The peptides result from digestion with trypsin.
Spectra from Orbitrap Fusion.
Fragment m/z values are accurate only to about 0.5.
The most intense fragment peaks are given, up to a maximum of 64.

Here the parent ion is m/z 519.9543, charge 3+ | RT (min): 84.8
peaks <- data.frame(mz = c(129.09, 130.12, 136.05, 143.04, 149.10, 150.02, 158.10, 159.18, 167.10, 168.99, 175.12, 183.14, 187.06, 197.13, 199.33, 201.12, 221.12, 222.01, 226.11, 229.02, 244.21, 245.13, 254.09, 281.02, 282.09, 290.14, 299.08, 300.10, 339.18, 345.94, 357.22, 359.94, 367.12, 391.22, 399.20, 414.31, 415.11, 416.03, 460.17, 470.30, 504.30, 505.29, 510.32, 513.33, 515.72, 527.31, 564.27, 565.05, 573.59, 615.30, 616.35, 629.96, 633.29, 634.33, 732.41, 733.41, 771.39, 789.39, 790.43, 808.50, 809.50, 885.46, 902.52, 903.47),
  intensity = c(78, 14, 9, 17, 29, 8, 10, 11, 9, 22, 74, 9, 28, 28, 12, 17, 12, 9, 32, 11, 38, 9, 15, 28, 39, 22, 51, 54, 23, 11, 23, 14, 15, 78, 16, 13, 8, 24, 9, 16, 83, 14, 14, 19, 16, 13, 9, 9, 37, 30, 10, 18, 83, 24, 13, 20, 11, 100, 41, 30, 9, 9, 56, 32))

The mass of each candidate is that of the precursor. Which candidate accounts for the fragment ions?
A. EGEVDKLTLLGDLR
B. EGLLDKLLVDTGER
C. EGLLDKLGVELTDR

Final answer: C, EGLLDKLGVELTDR. Series b and y, matched ions: 6 for A, 8 for B and 15 for C.

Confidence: very strong, 99%
Identified fragments:
175.12 → y1
290.14 → y2
391.22 → y3
504.30 → y4
633.29 → y5
732.41 → y6
789.39 → y7
902.52 → y8
515.72 → y9^2+
573.59 → y10^2+
629.96 → y11^2+
187.06 → b2
300.10 → b3
158.10 → y1-17
885.46 → y8-17
282.09 → b3-18
808.50 → b8-18
505.29 → y4 13C
634.33 → y5 13C
790.43 → y7 13C
809.50 → b8-18 13C
903.47 → y8 13C